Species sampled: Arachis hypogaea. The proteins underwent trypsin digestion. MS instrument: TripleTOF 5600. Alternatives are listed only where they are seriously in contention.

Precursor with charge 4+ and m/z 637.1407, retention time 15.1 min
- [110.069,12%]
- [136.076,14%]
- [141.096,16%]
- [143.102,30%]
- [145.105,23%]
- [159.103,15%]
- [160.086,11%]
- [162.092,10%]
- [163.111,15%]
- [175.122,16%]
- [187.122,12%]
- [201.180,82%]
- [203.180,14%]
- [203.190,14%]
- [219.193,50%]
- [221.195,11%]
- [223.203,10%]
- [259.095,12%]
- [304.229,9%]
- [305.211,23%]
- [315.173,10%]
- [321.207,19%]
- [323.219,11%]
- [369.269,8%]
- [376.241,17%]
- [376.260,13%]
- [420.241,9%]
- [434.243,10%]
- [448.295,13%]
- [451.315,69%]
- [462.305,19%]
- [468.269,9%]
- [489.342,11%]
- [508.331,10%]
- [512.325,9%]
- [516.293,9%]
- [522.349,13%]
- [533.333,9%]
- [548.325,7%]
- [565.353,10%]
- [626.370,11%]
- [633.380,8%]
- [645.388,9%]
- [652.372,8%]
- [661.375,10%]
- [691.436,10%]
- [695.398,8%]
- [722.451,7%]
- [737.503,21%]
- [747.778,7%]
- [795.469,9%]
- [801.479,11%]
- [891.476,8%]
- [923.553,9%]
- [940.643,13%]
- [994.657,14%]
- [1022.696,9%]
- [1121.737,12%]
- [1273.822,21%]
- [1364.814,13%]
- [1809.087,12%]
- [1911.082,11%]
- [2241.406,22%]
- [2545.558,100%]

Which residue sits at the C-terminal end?
Lysine (K)

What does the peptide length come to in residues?
Length: 11 residues.

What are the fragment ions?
{"451.315": "y1+", "940.643": "y3+", "1809.087": "y10+", "737.503": "b1+", "462.305": "b2++", "1121.737": "b4+", "1364.814": "b6+", "994.657": "a3+", "305.211": "intact tag"}

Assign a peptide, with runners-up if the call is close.
- [+304.2054]-K[+304.2054]WVVENQIGK[+304.2054]K[+304.2054] | almost certain, 99%

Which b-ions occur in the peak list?
b1, b2, b4 and b6.